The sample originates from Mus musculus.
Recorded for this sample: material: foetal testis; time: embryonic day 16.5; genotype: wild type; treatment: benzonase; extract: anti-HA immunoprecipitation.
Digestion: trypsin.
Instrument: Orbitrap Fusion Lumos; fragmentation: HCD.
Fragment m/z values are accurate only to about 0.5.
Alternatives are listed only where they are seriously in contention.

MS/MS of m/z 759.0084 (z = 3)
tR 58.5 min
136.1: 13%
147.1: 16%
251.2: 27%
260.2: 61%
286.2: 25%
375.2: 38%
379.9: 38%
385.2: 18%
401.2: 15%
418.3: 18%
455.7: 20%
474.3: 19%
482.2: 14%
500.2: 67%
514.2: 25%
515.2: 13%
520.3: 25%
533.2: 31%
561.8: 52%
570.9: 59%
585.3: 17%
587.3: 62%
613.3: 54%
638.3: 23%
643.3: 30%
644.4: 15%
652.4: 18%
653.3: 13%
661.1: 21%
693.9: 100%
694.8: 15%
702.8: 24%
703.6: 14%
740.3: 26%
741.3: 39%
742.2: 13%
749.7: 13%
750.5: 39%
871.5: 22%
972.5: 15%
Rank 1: LHC[Carbamidomethyl]SHC[Carbamidomethyl]DETYTLPQN[Deamidated]GTIK (high, 98%)
Molecular formula: C95H147N27O34S2 | Bond coverage: 12 of 18 | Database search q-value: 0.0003 | Source protein: DNA topoisomerase 3-beta-1 (Top3b, Q9Z321) | Position in protein: 641-659 | Order not shown by the fragments: L1-H2, C3-C6, P13-Q14, G16-T17
Ions assigned: 147.1 is y1; 260.2 is y2; 418.3 is y4; 533.2 is y5; 379.9 is y7++; 871.5 is y8; 972.5 is y9; 741.3 is y13++; 251.2 is b2; 455.7 is b7++; 520.3 is b8++; 570.9 is b9++; 652.4 is b10++; 702.8 is b11++; 401.2 is y4-NH3; 740.3 is y7-H2O; 561.8 is b9-H2O++; 693.9 is b11-H2O++; 750.5 is b12-H2O++; 643.3 is b10-H2O++ or y6-H2O; 136.1 is immonium Y